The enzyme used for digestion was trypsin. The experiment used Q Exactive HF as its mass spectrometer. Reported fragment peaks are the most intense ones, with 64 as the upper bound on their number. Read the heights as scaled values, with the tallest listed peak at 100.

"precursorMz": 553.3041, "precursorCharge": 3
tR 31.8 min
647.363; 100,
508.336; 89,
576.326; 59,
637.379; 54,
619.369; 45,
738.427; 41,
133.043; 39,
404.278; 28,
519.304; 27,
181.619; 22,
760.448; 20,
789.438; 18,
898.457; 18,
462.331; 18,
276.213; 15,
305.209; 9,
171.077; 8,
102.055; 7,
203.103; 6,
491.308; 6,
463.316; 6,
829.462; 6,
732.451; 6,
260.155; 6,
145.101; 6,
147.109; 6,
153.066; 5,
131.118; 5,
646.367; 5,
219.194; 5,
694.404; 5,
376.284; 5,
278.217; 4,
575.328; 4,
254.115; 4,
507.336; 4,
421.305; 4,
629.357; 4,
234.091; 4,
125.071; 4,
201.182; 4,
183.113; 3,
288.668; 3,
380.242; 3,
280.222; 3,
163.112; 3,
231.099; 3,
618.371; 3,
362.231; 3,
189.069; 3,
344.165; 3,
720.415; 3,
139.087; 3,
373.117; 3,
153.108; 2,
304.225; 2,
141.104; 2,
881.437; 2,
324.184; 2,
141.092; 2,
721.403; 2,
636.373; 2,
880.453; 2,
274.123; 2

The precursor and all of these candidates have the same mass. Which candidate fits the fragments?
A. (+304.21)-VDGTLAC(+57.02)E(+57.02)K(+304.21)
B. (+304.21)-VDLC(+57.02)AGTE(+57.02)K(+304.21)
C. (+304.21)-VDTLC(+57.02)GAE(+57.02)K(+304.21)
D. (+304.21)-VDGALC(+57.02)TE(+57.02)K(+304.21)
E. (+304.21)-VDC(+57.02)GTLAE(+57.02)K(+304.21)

Choose D, (+304.21)-VDGALC(+57.02)TE(+57.02)K(+304.21). Count of matched b and y ions: 4 for A, 4 for B, 3 for C, 8 for D and 3 for E.

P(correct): 0.90
Annotation: imm(C(cam)) at 133.043 | int. LC(+57.02) at 274.123 | cleaved tag at 305.209 | a1 at 376.284 | b1 at 404.278 | a2 at 491.308 | b2 at 519.304 | b3 at 576.326 | y2-18 at 619.369 | b4-18 at 629.357 | y2 at 637.379 | b4 at 647.363 | y3-18 at 720.415 | y3-17 at 721.403 | a5 at 732.451 | y3 at 738.427 | b5 at 760.448 | y4-18 at 880.453 | y4-17 at 881.437 | y4 at 898.457